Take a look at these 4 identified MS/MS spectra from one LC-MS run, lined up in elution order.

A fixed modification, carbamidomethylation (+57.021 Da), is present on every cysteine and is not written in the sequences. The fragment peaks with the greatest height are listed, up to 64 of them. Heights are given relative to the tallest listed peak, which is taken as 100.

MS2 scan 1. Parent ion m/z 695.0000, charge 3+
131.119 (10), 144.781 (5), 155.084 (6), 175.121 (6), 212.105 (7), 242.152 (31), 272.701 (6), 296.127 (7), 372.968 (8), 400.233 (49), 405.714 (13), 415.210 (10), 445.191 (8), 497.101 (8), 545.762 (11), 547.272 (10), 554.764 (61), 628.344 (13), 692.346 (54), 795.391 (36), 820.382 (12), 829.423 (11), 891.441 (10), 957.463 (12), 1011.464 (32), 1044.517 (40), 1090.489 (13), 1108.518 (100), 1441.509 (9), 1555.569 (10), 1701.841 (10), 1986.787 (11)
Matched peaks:
1108.52,y9
554.76,y9++
400.23,y3
1044.52,y9-CH4SO
795.39,y6
1011.46,y8
242.15,b2
957.46,b10-H2O
829.42,b9-H2O
545.76,y9-H2O++
547.27,y4
175.12,y1
Proposed peptides:
1. LQSGTTSATQPSETFM(+15.99)PQR | 90%
Modifications: oxidation on M16; Residues the ladder does not order: L1-Q2, S3-Q10, S12-E13, T14-F15, P17-Q18

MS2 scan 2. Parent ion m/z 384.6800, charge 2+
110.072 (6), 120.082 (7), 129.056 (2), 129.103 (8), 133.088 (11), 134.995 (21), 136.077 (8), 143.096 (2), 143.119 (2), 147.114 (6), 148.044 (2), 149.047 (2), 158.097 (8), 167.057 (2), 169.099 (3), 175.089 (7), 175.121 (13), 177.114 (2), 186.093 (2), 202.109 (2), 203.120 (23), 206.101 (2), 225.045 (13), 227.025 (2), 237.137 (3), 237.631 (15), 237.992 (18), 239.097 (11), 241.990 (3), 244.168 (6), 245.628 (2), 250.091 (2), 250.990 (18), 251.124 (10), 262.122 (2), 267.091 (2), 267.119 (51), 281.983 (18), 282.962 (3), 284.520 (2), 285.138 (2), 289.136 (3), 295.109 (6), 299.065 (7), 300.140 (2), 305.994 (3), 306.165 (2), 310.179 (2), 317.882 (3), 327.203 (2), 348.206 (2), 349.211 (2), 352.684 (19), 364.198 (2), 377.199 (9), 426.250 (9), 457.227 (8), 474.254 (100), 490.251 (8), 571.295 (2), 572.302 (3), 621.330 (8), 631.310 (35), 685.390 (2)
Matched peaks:
474.25,y4
267.12,a2
352.68,precursor-CH4SO++
237.63,y4++
175.12,y1
377.20,y3
621.33,y5
457.23,y4-NH3
120.08,Imm-F
295.11,b2
289.14,y2-NH3
300.14,int PAM
306.17,y2
Proposed peptides:
1. M(+15.99)FPAMR | 99%
Modifications: oxidation on M1; Residues the ladder does not order: none

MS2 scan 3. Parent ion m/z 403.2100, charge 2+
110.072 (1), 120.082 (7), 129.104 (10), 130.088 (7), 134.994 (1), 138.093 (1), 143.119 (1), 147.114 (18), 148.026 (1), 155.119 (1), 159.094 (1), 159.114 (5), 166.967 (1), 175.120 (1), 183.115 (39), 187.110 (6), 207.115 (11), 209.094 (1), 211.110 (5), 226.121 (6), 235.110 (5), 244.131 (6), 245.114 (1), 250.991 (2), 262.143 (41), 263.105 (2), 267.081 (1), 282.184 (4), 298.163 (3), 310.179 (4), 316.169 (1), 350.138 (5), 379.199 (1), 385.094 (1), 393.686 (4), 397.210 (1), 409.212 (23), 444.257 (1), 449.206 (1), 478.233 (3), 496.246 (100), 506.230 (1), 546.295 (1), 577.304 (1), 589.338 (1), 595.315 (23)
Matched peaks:
496.25,y4
262.14,y2
183.12,a2
595.32,y5
409.21,y3
147.11,y1
207.12,int SF-CO
129.10,y1-H2O
130.09,y1-NH3
120.08,Imm-F
187.11,int VS
244.13,y2-H2O
159.11,int VS-CO
211.11,b2
235.11,int SF
350.14,int SFD
282.18,a3
310.18,b3
298.16,y5++
478.23,y4-H2O
263.11,int FD
577.30,y5-H2O
379.20,b4-H2O
449.21,int VSFD
397.21,b4
245.11,y2-NH3
Proposed peptides:
1. (-17.03)-QVVSFDK | 99%
Modifications: cyclisation to pyroglutamate on the N-terminus; Residues the ladder does not order: Q1-V2

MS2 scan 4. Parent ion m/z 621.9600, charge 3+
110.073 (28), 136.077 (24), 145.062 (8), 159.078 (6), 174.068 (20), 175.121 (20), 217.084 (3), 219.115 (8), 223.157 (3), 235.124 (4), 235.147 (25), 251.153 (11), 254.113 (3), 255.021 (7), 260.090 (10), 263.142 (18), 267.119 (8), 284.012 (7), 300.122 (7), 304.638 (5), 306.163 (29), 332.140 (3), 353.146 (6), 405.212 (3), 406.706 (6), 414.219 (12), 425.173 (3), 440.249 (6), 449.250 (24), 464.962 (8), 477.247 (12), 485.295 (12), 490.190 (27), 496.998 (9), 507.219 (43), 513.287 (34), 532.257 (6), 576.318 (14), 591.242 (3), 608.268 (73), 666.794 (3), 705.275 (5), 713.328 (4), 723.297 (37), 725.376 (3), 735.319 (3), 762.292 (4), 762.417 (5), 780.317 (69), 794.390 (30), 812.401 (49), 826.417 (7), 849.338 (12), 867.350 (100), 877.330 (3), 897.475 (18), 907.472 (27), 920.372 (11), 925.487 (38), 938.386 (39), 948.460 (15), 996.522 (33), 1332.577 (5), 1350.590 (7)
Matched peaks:
812.40,b7
925.49,b8
513.29,b4
996.52,b9
794.39,b7-H2O
110.07,Imm-H
907.47,b8-H2O
235.15,a2
136.08,Imm-Y
175.12,y1
263.14,b2
414.22,int YIH
485.30,a4
260.09,int SGD
300.12,int PDS
406.71,b7++
725.38,b6
Proposed peptides:
1. VYIHPDSLASGDTWM(+15.99)R | 90%
Modifications: oxidation on M15; Residues the ladder does not order: V1-Y2, I3-H4, P5-D6, S10-M15

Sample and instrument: The analysed material came from Homo sapiens. Proteins were proteolysed with trypsin. The spectra were recorded with HCD fragmentation.